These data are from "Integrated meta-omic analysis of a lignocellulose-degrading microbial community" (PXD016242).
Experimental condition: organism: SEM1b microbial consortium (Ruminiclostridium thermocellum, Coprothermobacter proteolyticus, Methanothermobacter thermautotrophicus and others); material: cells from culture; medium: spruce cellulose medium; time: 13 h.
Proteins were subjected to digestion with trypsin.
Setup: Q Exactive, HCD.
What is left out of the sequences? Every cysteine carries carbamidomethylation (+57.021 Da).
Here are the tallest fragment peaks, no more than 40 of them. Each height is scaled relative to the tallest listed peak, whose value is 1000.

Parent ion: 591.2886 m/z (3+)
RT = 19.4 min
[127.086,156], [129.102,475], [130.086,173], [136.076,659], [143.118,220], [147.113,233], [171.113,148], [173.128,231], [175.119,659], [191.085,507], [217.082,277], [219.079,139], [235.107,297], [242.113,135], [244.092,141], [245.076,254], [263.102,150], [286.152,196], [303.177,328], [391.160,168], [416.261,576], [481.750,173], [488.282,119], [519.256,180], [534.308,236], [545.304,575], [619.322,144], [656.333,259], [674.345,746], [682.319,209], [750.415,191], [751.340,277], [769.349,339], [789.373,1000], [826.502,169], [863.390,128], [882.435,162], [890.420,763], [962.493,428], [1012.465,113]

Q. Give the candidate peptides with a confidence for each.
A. KNEFYSLTDEEIQR 0.99

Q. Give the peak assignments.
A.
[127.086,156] [?], [129.102,475] [?], [130.086,173] [?], [136.076,659] [immonium Y], [143.118,220] [?], [147.113,233] [?], [171.113,148] [?], [173.128,231] [?], [175.119,659] [y1], [191.085,507] [?], [217.082,277] [internal TD], [219.079,139] [?], [235.107,297] [?], [242.113,135] [?], [244.092,141] [internal NE], [245.076,254] [internal DE], [263.102,150] [?], [286.152,196] [y2-NH3], [303.177,328] [y2], [391.160,168] [internal NEF], [416.261,576] [y3], [481.750,173] [?], [488.282,119] [?], [519.256,180] [b4], [534.308,236] [?], [545.304,575] [y4], [619.322,144] [?], [656.333,259] [y5-H2O], [674.345,746] [y5], [682.319,209] [b5], [750.415,191] [?], [751.340,277] [b6-H2O], [769.349,339] [b6], [789.373,1000] [y6], [826.502,169] [?], [863.390,128] [?], [882.435,162] [b7], [890.420,763] [y7], [962.493,428] [?], [1012.465,113] [?]